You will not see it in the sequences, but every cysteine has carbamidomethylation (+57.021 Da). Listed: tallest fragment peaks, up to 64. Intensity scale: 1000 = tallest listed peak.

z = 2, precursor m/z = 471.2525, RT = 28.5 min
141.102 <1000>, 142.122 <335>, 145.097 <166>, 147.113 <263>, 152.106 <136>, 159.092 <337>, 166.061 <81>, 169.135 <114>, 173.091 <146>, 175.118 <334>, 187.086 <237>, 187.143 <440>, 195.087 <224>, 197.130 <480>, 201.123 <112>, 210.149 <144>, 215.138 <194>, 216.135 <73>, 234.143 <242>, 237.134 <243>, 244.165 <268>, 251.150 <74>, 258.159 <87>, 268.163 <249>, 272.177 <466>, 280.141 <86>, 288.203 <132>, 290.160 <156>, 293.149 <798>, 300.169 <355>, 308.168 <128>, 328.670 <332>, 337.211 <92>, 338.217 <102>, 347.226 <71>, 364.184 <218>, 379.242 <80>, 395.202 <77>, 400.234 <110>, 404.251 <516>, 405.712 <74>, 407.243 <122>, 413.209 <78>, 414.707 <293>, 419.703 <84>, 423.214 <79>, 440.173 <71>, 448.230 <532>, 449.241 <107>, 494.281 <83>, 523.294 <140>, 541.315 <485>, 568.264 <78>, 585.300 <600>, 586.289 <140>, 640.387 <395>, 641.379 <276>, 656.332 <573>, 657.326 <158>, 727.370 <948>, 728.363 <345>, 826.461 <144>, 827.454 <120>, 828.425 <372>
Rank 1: LTAAHCIR (0.75); LTAAHCLR (0.25)
Neutral mass: 940.490 Da
What each peak is for the first candidate:
141.102 <1000> = unknown, 142.122 <335> = unknown, 145.097 <166> = int. TA-CO, 147.113 <263> = unknown, 152.106 <136> = unknown, 159.092 <337> = unknown, 166.061 <81> = unknown, 169.135 <114> = unknown, 173.091 <146> = int. TA, 175.118 <334> = y1, 187.086 <237> = unknown, 187.143 <440> = a2, 195.087 <224> = unknown, 197.130 <480> = b2-H2O, 201.123 <112> = unknown, 210.149 <144> = unknown, 215.138 <194> = b2, 216.135 <73> = unknown, 234.143 <242> = unknown, 237.134 <243> = unknown, 244.165 <268> = unknown, 251.150 <74> = unknown, 258.159 <87> = unknown, 268.163 <249> = b3-H2O, 272.177 <466> = unknown, 280.141 <86> = int. AAH, 288.203 <132> = y2, 290.160 <156> = unknown, 293.149 <798> = y4^2, 300.169 <355> = unknown, 308.168 <128> = unknown, 328.670 <332> = y5^2, 337.211 <92> = unknown, 338.217 <102> = unknown, 347.226 <71> = unknown, 364.184 <218> = y6^2, 379.242 <80> = unknown, 395.202 <77> = unknown, 400.234 <110> = unknown, 404.251 <516> = unknown, 405.712 <74> = y7-H2O^2, 407.243 <122> = unknown, 413.209 <78> = unknown, 414.707 <293> = y7^2, 419.703 <84> = unknown, 423.214 <79> = unknown, 440.173 <71> = int. AAHC, 448.230 <532> = y3, 449.241 <107> = unknown, 494.281 <83> = b5, 523.294 <140> = unknown, 541.315 <485> = unknown, 568.264 <78> = y4-NH3, 585.300 <600> = y4, 586.289 <140> = unknown, 640.387 <395> = unknown, 641.379 <276> = unknown, 656.332 <573> = y5, 657.326 <158> = unknown, 727.370 <948> = y6, 728.363 <345> = unknown, 826.461 <144> = unknown, 827.454 <120> = unknown, 828.425 <372> = y7

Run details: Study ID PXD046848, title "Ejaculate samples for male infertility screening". The sample was obtained from Homo sapiens. The study compares the proteome of whole ejaculate with the proteomes of seminal plasma and spermatozoa separated from the same ejaculate. The aim is to judge whether ejaculate can serve as a simple specimen for protein markers of male fertility. Semen came from three healthy normozoospermic fertile donors; each fraction was measured by label-free shotgun proteomics with technical replicate injections. Sample details: material: whole ejaculate; clinical group: healthy normozoospermic fertile. The protease here was trypsin. Spectrometer: Q Exactive HF.